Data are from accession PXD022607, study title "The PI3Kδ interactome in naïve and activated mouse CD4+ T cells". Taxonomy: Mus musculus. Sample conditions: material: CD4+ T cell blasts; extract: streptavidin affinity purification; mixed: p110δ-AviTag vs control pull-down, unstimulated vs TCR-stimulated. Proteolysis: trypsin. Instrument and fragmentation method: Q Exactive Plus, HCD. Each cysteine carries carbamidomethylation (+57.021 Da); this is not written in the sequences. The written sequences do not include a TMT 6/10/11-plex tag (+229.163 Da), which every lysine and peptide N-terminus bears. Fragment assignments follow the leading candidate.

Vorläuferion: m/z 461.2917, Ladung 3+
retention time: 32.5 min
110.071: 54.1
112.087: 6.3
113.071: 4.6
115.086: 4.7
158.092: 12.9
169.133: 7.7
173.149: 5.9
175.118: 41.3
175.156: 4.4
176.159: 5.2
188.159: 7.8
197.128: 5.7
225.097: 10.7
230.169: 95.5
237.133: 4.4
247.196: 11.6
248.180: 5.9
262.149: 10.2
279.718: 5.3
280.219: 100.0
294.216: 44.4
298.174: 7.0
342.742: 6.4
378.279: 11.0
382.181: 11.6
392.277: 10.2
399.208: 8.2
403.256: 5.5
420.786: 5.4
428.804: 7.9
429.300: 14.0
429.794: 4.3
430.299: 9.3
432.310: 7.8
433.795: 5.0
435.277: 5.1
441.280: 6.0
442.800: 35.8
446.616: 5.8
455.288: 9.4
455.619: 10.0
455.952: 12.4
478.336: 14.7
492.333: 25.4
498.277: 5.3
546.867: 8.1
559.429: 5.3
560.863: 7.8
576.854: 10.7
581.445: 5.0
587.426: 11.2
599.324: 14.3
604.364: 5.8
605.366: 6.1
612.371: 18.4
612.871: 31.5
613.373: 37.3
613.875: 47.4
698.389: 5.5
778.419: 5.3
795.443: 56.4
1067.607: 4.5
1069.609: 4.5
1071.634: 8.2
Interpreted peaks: 175.118 = y1 +R | 262.149 = y2 +S | 399.208 = y3 +H | 498.277 = y4 +V | 599.324 = y5 +T | 698.389 = y6 +V | 795.443 = y7 +P | 587.426 = b1 +K | 294.216 = b1^2 | 342.742 = b2^2 +P | 392.277 = b3^2 +V | 442.800 = b4^2 +T | 492.333 = b5^2 +V | 560.863 = b6^2 +H | 158.092 = y1-17 | 382.181 = y3-17 | 778.419 = y7-17 | 433.795 = b4-18^2 | 559.429 = a1 | 455.288 = p-18^3 | 455.619 = p-17^3 | 169.133 = internal PV-28 | 197.128 = internal PV | 225.097 = internal HS | 237.133 = internal VH | 298.174 = internal PVT | 110.071 = imm(H) | 112.087 = imm(R-17) | 230.169 = cleaved tag | 455.952 = p-17^3 13C
Leading candidate: KPVTVHSR
Certainty: near certain
Modifications: only the fixed ones
Source protein: Large ribosomal subunit protein eL19 (Rpl19, P84099)
Position in protein: 53-60
Organism: Mus musculus
Order taken from the database: none